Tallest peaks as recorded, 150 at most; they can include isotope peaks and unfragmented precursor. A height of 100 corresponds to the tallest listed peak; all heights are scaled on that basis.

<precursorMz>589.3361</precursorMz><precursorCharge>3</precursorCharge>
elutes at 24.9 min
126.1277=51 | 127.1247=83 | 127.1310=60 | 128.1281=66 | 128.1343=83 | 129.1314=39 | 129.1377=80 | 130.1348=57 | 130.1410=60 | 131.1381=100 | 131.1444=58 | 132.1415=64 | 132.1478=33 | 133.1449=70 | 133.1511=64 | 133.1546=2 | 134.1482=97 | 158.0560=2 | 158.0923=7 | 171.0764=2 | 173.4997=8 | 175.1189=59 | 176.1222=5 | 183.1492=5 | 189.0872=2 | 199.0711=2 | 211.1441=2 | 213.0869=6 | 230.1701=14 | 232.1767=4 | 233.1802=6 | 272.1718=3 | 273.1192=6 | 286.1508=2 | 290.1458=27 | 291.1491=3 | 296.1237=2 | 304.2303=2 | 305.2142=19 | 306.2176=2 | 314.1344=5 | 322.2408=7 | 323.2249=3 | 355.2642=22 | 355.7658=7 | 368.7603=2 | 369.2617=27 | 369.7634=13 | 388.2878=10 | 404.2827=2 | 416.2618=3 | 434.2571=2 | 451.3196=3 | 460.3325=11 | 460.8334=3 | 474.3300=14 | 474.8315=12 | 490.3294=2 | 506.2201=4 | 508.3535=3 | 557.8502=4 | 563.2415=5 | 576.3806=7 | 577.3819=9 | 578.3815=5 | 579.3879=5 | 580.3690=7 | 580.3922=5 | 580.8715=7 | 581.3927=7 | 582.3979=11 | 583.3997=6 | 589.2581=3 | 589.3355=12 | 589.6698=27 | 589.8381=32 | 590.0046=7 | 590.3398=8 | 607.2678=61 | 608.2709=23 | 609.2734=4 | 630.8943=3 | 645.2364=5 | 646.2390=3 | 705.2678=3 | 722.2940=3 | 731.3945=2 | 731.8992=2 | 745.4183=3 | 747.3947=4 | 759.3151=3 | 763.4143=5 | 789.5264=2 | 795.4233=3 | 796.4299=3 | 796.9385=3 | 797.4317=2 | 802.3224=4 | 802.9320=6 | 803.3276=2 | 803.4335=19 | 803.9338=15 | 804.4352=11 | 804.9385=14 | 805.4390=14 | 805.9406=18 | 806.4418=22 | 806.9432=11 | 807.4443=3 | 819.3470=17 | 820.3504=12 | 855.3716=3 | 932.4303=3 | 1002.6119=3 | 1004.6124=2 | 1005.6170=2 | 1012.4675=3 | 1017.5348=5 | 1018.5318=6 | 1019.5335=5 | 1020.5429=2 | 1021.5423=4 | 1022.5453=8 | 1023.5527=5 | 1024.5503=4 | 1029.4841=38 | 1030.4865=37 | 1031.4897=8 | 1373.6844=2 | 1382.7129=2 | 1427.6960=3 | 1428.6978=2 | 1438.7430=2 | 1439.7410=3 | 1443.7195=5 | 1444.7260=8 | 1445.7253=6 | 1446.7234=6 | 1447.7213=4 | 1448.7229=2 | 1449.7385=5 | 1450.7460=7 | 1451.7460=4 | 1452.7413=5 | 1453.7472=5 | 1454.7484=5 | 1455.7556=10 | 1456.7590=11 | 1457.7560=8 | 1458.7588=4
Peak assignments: tag reporter (126.1277); tag reporter (127.1247); tag reporter (127.1310); tag reporter (128.1281); tag reporter (128.1343); tag reporter (129.1314); tag reporter (129.1377); tag reporter (130.1348); tag reporter (130.1410); tag reporter (131.1381); tag reporter (131.1444); tag reporter (132.1415); tag reporter (132.1478); tag reporter (133.1449); tag reporter (133.1511); tag reporter (133.1546); tag reporter (134.1482); y1-NH3 (158.0923); y1 (175.1189); y1 M+1 (176.1222); y2-NH3 (273.1192); y2 (290.1458); y2 M+1 (291.1491); PDT-H2O internal (296.1237); intact tag (305.2142); intact tag M+1 (306.2176); PDT internal (314.1344); b1^2+ (369.2617); b1^2+ M+1 (369.7634); b3^2+ (474.3300); b3^2+ M+1 (474.8315); y4 (506.2201); b5^2+ (580.3690); b5^2+ M+1 (580.8715); p^3+ (589.3355); y5 (607.2678); y5 M+1 (608.2709); y5 M+2 (609.2734); b6^2+ (630.8943); PDTSED internal (645.2364); PDTSED internal M+1 (646.2390); y6-NH3 (705.2678); y6 (722.2940); y7-NH3 (802.3224); y7-NH3 M+1 (803.3276); y7 (819.3470); y7 M+1 (820.3504); y8 (932.4303); y9 (1029.4841); y9 M+1 (1030.4865); y9 M+2 (1031.4897)
Peptide call: [TMTpro]-K[TMTpro]PLPDTSEDR (confidence 0.99)
PTMs: a TMTpro tag on the N-terminus and a TMTpro tag on K1; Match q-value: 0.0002; Order not fixed by the main ion series: S7-E8

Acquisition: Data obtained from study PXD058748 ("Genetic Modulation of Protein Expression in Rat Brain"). Origin (species): Rattus norvegicus. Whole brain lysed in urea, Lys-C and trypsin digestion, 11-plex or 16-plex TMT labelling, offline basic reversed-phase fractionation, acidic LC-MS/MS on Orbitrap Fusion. The sample: material: whole brain. Proteolytic enzyme: trypsin. Instrument used: Orbitrap Fusion. Fragmentation used: HCD.